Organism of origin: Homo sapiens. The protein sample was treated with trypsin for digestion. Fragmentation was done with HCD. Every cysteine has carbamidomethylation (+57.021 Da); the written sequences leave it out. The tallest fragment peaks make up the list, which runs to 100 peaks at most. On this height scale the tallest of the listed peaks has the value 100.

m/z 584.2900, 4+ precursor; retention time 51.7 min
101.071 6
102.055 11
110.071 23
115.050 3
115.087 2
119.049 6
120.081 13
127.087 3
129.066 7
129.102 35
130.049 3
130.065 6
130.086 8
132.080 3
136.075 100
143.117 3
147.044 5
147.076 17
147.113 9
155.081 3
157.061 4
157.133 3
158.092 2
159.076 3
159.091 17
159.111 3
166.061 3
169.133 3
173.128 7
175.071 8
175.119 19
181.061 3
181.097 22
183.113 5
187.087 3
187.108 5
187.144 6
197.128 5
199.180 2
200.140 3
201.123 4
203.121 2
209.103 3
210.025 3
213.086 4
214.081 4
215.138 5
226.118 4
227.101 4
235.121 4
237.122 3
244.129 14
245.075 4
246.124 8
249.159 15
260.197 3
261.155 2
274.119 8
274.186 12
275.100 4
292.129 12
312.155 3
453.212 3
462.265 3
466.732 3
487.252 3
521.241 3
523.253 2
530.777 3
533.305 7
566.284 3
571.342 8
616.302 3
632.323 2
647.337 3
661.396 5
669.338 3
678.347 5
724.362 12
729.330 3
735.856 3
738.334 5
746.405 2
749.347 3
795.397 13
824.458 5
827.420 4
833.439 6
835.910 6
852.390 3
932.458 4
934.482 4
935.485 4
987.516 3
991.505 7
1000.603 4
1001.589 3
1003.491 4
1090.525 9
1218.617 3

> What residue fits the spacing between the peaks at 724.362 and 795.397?
It works out to 71.035, which fits alanine (A) (residue mass 71.037).

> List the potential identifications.
YQVSWSLDHKSAHAGTYEVR (secure)

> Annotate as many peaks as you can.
[(101.07, "Q immonium"), (102.06, "E immonium"), (110.07, "H immonium"), (136.08, "Y immonium"), (158.09, "y1-NH3"), (159.09, "W immonium"), (175.12, "y1"), (274.12, "b2-H2O"), (274.19, "y2"), (275.10, "b2-NH3"), (292.13, "b2"), (466.73, "y8²⁺"), (669.34, "y12-H2O²⁺"), (678.35, "y12²⁺"), (724.36, "y6"), (735.86, "y13²⁺"), (795.40, "y7"), (835.91, "y15²⁺"), (932.46, "y8"), (1003.49, "y9"), (1090.53, "y10"), (1218.62, "y11")]

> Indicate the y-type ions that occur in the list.
y1, y2, y6, y7, y8, y9, y10, y11, y12, y13 and y15.